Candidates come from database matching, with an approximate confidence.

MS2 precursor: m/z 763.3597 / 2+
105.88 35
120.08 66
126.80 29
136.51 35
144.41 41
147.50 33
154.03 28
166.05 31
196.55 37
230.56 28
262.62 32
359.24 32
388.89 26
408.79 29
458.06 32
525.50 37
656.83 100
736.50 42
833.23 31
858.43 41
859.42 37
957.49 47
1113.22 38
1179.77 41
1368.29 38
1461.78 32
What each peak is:
359.24: y3 +IAR
858.43: y8
957.49: y9 +V
120.08: imm(F)
Top hit: FC(cam)NFVASEPDIAR
Est. probability: 90%
Mods: carbamidomethylation on C2 | Elemental formula: C67H100N18O21S | Precursor mass error: +1.1 ppm | Matched intensity: 19% | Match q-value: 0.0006 | Protein's organism: Sparus aurata

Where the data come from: Species sampled: Sparus aurata. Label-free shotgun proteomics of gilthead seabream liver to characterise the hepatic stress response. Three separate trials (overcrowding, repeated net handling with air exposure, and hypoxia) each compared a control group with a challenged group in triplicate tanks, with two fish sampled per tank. Digestion protease: trypsin. Spectra were acquired on Q Exactive.